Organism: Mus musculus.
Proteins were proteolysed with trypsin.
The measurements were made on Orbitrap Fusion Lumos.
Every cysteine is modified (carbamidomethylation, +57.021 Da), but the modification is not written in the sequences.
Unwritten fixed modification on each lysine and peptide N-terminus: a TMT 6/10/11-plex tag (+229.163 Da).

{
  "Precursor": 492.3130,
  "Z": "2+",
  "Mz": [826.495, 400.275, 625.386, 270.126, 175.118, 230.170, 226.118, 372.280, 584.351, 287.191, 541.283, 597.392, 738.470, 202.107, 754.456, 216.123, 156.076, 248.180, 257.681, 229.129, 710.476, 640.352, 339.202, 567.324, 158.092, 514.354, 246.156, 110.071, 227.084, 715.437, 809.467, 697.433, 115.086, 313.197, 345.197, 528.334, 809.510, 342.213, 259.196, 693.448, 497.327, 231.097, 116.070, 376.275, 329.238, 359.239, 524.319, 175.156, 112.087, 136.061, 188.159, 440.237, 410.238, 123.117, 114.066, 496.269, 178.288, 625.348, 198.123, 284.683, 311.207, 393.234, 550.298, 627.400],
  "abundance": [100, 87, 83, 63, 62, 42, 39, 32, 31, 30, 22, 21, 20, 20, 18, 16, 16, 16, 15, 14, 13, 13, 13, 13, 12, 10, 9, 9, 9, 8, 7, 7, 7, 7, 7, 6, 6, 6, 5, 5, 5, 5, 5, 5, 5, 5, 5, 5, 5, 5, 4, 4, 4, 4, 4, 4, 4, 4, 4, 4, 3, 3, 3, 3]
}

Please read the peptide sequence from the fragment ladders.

Precursor record: m/z 492.3130 | charge 2+ | neutral mass 982.611 Da.

y ladder as read from the C-terminus, with water plus a proton (19.018) as the base:
y1 175.118: +156.100 = R
y2 246.156: +71.038 = A
y3 359.239: +113.083 = L/I
y5 584.351: +225.112 = a gap consistent with P + Q
y6 697.433: +113.082 = L/I
Delta (MH+ - last y): 286.19 = G with the terminal +229.16

b ions read from the N-terminal end; the starting point is a proton (1.007):
b1 287.191: +286.184 = G with the terminal +229.16
b2 400.275: +113.084 = L/I
b3 497.327: +97.052 = P
b4 625.386: +128.059 = Q
b5 738.470: +113.084 = L/I
b6 809.510: +71.040 = A
What is left from the last b ion to MH+ less water: 156.10 = R

The peptide that matches is GLPQIAR, with a calculated mass of 982.613 Da. Telling L from I takes more than these masses.

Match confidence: 0.98
Annotation:
m/z 112.087: imm. R-NH3
m/z 158.092: y1-NH3
m/z 175.118: y1
m/z 198.123: int. PQ-CO
m/z 226.118: int. PQ
m/z 229.129: y2-NH3
m/z 230.170: intact tag
m/z 246.156: y2
m/z 259.196: a1
m/z 287.191: b1
m/z 339.202: int. LPQ
m/z 342.213: y3-NH3
m/z 359.239: y3
m/z 372.280: a2
m/z 400.275: b2
m/z 410.238: int. PQIA
m/z 497.327: b3
m/z 567.324: y5-NH3
m/z 584.351: y5
m/z 597.392: a4
m/z 625.386: b4
m/z 697.433: y6
m/z 710.476: a5
m/z 738.470: b5
m/z 809.510: b6